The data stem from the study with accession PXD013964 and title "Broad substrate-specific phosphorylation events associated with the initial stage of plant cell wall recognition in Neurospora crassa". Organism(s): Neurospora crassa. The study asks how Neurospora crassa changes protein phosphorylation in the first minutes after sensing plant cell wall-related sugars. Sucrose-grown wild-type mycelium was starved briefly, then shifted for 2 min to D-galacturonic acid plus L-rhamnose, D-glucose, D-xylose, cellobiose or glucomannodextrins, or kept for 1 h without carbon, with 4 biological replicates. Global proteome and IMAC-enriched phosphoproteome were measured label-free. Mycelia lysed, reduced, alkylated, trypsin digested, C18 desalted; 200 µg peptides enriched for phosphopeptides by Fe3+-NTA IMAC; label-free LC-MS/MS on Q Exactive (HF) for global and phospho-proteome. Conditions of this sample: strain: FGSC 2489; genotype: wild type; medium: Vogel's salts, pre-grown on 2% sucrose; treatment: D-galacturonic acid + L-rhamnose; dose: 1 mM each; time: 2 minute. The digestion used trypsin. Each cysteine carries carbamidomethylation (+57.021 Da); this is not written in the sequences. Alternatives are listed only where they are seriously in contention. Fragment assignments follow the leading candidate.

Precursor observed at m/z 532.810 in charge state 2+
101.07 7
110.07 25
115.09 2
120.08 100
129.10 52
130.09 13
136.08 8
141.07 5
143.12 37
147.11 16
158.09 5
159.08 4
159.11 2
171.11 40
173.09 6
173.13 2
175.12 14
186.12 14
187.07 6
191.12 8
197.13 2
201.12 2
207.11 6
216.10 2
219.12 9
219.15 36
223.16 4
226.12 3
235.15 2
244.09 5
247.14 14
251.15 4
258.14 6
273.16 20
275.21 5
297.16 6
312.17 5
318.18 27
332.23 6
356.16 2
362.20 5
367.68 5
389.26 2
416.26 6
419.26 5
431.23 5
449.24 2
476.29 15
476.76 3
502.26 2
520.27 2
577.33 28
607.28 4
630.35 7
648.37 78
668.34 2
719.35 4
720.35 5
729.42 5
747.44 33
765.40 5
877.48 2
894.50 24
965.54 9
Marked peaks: y1 +K 147.11, y2 +K 275.21, y3 +G 332.23, y4 +S 419.26, y6 +TG 577.33, y7 +A 648.37, y8 +V 747.44, y9 +F 894.50, y10 +A 965.54, b2 +VA 171.11, b3 +F 318.18, y1-H2O 129.10, y1-NH3 130.09, y7-H2O 630.35, y8-H2O 729.42, y9-NH3 877.48, a2 143.12, int(TG-H2O) 141.07, int(TG) 159.08, int(AT) 173.09, int(GK) 186.12, int(AF-CO) 191.12, int(AF) 219.12, int(FV-CO) 219.15, int(FV) 247.14, imm(F) 120.08
Proposed peptide: VAFVATGSGKK
P(correct): 99%
Modifications: none | Formula: C48H81N13O14 | Cleavages seen: 9 of 10 | Species: Neurospora crassa | Residues whose order the peaks leave open: T6-G7